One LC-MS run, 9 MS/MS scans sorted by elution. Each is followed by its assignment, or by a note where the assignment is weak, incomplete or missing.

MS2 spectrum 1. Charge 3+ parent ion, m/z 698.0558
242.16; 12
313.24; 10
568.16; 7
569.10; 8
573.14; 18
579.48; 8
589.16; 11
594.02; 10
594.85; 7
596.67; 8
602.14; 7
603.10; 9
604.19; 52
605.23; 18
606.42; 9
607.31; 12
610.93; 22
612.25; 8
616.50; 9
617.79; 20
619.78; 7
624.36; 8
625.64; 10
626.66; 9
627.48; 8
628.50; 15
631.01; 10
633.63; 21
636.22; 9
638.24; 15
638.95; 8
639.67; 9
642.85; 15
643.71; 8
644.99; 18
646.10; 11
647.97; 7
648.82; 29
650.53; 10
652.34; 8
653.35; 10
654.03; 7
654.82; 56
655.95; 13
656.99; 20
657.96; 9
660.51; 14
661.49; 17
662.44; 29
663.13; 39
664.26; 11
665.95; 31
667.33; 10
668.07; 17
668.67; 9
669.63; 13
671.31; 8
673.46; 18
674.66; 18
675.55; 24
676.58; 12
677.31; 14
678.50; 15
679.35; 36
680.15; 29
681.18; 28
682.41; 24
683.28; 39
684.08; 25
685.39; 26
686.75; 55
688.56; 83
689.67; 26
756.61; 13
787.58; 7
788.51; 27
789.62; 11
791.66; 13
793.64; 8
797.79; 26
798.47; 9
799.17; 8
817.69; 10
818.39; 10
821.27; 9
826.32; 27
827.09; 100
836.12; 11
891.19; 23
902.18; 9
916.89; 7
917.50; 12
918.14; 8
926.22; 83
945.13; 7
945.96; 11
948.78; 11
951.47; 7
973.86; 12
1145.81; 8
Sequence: unknown

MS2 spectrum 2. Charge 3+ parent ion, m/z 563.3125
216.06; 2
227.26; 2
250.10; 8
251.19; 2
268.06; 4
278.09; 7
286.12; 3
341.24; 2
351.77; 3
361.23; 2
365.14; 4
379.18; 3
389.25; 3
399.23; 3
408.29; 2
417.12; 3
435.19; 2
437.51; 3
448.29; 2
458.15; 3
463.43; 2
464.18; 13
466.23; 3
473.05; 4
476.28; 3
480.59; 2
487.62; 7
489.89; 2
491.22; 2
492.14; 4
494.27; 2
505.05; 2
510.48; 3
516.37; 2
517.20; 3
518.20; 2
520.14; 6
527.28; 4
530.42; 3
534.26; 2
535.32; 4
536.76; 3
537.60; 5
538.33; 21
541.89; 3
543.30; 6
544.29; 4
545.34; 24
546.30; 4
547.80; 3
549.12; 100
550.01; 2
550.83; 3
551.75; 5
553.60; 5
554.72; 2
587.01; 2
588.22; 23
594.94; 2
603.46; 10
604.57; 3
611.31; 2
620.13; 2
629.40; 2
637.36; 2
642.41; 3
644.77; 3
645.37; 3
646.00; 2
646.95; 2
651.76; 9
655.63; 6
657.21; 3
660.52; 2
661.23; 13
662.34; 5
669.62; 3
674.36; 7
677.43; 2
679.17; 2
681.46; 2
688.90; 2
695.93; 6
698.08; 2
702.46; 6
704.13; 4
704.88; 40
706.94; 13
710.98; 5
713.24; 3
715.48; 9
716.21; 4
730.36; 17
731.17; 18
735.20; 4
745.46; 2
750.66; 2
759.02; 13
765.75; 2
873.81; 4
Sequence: [Carbamyl]-SKQLEDELVSLQKK (long shot); else SK[Carbamyl]QLEDELVSLQKK (long shot)
Labelled peaks for the leading candidate: 464.18 -> y8-H2O++ or y8-NH3++ | 516.37 -> y4 | 603.46 -> y5 | 604.57 -> y5 13C | 651.76 -> y11++ | 702.46 -> y6 | 715.48 -> y12++

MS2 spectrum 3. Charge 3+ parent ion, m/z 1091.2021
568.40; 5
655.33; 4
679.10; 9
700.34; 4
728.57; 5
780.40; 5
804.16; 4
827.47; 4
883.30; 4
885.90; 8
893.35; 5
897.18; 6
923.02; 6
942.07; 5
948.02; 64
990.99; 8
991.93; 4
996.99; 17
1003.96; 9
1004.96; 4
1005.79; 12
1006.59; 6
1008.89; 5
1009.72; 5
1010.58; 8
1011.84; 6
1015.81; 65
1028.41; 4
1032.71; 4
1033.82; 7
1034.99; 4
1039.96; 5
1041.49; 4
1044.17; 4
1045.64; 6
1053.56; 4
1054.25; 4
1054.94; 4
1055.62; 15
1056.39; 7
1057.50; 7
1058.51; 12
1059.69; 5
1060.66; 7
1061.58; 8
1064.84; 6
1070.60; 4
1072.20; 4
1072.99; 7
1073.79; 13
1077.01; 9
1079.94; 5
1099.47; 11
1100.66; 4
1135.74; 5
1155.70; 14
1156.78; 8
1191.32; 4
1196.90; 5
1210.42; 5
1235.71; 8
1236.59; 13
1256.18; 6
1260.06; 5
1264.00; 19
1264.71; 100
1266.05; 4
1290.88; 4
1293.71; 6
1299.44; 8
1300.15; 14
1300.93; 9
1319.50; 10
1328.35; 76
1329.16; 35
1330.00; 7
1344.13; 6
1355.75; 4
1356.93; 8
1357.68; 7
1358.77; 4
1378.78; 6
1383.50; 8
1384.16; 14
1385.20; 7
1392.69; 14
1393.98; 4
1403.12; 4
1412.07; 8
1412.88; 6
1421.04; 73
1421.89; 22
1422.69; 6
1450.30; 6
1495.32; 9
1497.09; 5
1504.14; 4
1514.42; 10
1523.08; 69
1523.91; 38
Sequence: [Carbamidomethyl]-GIGFGQGAGC[Carbamidomethyl]LSTDTGEHLGLQFQQSPKPAR (toss-up)
Labelled peaks: 679.10 -> y12++ | 1015.81 -> y29+++ | 1055.62 -> y19++ | 1155.70 -> y21++ | 1264.00 -> b13 | 1319.50 -> y25-H2O++ | 1328.35 -> y25++ | 1356.93 -> y12 | 1378.78 -> b14 | 1412.07 -> y27-H2O++ | 1421.04 -> y27++ | 1523.08 -> y29++

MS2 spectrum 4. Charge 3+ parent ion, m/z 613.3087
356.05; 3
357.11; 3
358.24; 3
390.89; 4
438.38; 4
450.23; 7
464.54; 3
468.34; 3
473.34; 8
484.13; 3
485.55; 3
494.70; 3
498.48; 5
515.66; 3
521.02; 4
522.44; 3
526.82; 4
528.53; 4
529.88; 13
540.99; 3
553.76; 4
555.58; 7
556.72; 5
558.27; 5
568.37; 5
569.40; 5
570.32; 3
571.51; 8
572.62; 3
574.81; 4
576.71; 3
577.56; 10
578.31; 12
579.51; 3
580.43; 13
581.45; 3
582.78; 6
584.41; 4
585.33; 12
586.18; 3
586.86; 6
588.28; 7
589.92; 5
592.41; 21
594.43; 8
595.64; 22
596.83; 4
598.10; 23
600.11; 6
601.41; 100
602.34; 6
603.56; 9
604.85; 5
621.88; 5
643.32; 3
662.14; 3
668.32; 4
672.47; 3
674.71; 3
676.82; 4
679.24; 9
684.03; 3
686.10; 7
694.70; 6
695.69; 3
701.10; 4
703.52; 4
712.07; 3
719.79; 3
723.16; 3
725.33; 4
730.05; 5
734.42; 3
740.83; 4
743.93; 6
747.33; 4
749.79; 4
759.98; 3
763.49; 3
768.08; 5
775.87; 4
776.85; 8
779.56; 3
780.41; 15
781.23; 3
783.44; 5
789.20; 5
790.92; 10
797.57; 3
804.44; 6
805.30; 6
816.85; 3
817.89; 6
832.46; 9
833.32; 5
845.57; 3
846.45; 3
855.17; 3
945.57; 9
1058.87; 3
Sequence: K[Carbamidomethyl]QFLEELLTTQC[Carbamidomethyl]DR (toss-up); else [Carbamidomethyl]-KQFLEELLTTQC[Carbamidomethyl]DR (long shot); else KQFLE[Carbamidomethyl]ELLTTQC[Carbamidomethyl]DR (long shot)
Labelled peaks for the leading candidate: 450.23 -> y3 | 529.88 -> b8++ | 571.51 -> b9-H2O++ | 578.31 -> y4 | 580.43 -> b9++ | 679.24 -> y5 | 703.52 -> b5 | 780.41 -> y6 | 781.23 -> y6 13C | 832.46 -> b6 or b13++ | 945.57 -> b7

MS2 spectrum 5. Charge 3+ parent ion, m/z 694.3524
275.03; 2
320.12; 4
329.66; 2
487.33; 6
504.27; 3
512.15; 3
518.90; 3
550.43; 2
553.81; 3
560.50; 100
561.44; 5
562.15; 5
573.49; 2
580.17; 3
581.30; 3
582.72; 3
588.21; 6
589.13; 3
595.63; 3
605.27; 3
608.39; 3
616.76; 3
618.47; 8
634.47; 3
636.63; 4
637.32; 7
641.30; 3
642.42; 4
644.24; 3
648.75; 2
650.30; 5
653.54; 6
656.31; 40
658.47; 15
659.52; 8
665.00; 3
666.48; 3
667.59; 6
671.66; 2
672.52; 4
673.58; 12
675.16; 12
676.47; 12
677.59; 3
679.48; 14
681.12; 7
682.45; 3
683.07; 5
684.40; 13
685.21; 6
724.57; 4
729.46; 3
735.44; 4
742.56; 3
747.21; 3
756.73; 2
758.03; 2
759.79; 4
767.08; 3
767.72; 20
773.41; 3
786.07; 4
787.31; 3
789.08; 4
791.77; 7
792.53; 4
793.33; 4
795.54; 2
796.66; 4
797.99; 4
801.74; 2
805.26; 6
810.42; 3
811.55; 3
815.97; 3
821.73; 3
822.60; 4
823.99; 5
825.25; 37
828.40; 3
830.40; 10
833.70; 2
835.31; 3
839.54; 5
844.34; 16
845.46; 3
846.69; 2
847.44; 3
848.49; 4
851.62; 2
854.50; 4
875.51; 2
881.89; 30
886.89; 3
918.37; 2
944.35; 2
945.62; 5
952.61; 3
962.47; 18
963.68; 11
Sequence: DGFIDK[Carbamidomethyl]NDLRDTFAALGR (long shot); else DGFID[Carbamidomethyl]KNDLRDTFAALGR (long shot); else DGFIDKND[Carbamidomethyl]LRDTFAALGR (long shot)
Labelled peaks for the leading candidate: 320.12 -> b3 | 487.33 -> y5 | 560.50 -> y10++ | 656.31 -> y17+++ | 673.58 -> b11++ | 675.16 -> y12++ | 735.44 -> y7 | 767.72 -> y13++ | 825.25 -> y14++ | 830.40 -> b7-NH3 | 847.44 -> b7 | 881.89 -> y15++ | 962.47 -> b8

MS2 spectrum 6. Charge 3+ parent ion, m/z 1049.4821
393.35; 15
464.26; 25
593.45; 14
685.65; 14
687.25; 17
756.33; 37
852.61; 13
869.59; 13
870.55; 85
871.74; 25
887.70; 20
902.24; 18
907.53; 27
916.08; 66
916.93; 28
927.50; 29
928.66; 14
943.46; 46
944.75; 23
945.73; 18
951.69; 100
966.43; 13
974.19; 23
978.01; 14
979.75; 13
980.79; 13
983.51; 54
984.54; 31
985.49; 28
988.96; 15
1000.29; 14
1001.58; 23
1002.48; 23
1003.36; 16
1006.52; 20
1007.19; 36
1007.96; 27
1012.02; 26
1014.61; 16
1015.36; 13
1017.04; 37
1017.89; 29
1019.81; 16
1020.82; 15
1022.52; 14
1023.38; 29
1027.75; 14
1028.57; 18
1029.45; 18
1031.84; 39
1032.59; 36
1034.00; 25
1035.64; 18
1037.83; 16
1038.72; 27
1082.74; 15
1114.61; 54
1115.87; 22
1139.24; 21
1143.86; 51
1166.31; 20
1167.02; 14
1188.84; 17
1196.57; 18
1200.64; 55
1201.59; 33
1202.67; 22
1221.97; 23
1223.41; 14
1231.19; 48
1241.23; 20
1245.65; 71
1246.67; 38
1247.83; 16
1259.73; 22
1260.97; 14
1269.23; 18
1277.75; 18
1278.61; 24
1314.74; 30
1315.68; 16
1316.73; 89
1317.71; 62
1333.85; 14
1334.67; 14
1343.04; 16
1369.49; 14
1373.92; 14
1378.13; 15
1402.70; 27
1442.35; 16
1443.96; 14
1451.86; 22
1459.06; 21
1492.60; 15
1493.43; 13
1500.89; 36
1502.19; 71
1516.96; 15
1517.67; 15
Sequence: LTEDEVEK[Carbamidomethyl]LMAGQEDSNGC[Carbamidomethyl]INYEAFVK (long shot); else LTED[Carbamidomethyl]EVEKLMAGQEDSNGC[Carbamidomethyl]INYEAFVK (long shot); else LTE[Carbamidomethyl]DEVEKLMAGQEDSNGC[Carbamidomethyl]INYEAFVK (long shot); else LTEDE[Carbamidomethyl]VEKLMAGQEDSNGC[Carbamidomethyl]INYEAFVK (long shot)
Labelled peaks for the leading candidate: 393.35 -> y3 | 464.26 -> y4 | 593.45 -> y5 | 756.33 -> y6 | 870.55 -> y7 | 871.74 -> y7 13C | 887.70 -> y15++ | 916.08 -> y16++ | 951.69 -> y17++ | 974.19 -> b17++ | 983.51 -> y8 | 984.54 -> y8 13C | 1001.58 -> b8 | 1017.04 -> y18++ | 1082.74 -> b19++ | 1114.61 -> b9 | 1139.24 -> b20++ | 1166.31 -> y20++ | 1200.64 -> y10 | 1201.59 -> y10 13C | 1245.65 -> b10 | 1246.67 -> b10 13C | 1277.75 -> b22++ | 1314.74 -> y11 | 1315.68 -> y11 13C | 1316.73 -> b11 | 1317.71 -> b11 13C | 1442.35 -> b25-H2O++ | 1500.89 -> b26++

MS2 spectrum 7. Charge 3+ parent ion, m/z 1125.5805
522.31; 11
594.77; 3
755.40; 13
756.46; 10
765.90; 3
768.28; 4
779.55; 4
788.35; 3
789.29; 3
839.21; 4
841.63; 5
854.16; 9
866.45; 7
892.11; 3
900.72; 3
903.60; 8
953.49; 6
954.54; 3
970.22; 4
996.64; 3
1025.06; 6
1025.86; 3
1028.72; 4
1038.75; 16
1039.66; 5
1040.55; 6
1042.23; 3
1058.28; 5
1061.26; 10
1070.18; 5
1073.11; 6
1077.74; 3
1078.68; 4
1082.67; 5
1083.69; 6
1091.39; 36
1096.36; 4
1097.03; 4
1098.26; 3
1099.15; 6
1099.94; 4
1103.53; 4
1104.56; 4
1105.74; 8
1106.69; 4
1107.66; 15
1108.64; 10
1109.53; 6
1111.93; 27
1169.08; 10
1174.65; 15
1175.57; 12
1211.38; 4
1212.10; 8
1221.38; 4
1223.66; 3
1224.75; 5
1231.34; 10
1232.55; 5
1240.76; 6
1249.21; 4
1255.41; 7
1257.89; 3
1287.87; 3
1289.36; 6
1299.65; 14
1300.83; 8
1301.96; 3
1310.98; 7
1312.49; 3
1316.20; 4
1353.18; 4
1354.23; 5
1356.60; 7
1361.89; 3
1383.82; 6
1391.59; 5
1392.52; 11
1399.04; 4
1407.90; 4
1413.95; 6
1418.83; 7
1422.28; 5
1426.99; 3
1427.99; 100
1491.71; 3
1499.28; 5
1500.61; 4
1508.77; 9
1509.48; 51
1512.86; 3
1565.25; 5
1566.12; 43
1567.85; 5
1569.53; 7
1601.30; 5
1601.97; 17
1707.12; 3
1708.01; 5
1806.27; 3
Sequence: [Carbamidomethyl]-AALSAGKVPPETIDSVIVGNVMQSSSDAAYLAR (toss-up); else AALSAGK[Carbamidomethyl]VPPETIDSVIVGNVMQSSSDAAYLAR (long shot)
Labelled peaks for the leading candidate: 522.31 -> y4 | 755.40 -> b8 | 779.55 -> y7 | 854.16 -> b17++ | 866.45 -> y8 | 903.60 -> b18++ | 953.49 -> y9 | 954.54 -> y9 13C | 1038.75 -> b21++ | 1040.55 -> y10 | 1042.23 -> y20++ | 1078.68 -> b11 | 1212.10 -> b24++ | 1299.65 -> y12 | 1300.83 -> y12 13C | 1407.90 -> b14 | 1508.77 -> b30++ | 1512.86 -> y14

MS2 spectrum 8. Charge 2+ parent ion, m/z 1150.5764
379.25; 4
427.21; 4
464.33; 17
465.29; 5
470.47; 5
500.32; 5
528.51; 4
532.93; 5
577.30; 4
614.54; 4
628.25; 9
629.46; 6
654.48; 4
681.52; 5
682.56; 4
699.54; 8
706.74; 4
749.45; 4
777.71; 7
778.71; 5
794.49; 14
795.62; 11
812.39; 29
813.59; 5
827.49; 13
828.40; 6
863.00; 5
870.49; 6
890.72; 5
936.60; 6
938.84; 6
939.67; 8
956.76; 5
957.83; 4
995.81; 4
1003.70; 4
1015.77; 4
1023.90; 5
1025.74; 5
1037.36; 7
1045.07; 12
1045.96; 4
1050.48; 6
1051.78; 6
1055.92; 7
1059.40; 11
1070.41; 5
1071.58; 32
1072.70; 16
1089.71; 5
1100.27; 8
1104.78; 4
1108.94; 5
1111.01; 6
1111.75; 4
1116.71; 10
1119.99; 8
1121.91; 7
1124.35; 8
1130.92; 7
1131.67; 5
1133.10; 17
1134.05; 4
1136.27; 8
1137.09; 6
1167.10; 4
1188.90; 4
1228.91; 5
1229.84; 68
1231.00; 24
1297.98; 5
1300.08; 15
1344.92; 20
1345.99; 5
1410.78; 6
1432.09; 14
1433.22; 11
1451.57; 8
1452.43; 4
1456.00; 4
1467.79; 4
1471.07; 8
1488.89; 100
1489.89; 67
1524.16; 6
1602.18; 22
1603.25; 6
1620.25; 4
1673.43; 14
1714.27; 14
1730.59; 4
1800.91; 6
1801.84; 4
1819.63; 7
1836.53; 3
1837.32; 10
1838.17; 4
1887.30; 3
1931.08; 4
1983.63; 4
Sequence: none found

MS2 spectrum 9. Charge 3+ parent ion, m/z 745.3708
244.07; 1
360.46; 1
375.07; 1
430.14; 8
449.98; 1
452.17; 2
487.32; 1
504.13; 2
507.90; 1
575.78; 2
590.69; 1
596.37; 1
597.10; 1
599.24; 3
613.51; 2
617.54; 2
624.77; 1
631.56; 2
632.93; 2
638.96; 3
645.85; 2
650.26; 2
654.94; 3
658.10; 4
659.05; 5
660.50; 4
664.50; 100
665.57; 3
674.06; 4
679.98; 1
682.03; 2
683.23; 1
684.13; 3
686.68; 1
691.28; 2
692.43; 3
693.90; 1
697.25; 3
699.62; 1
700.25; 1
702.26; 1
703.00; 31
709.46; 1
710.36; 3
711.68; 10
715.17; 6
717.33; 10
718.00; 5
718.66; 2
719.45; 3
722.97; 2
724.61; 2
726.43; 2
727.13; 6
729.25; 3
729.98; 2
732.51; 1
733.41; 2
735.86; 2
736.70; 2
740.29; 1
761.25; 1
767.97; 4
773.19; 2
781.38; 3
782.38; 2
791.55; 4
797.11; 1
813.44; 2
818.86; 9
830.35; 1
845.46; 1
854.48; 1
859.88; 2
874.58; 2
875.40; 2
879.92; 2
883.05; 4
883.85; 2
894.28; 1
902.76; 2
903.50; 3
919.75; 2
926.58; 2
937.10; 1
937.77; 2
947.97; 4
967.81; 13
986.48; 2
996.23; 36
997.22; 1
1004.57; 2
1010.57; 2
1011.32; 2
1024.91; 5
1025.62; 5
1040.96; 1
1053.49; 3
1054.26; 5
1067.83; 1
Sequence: no peptide assigned

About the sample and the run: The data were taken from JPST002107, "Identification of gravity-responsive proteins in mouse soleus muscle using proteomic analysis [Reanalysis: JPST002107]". Species sampled: Mus musculus. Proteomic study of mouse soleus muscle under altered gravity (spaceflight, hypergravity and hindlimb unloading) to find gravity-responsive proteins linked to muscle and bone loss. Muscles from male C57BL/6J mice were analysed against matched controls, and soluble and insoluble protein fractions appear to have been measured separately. Experimental condition: strain: C57BL/6J; material: soleus muscle; treatment: hypergravity. The enzyme used for digestion was trypsin. Mass spectrometer: LTQ Orbitrap Elite. Fragment m/z values are accurate only to about 0.5.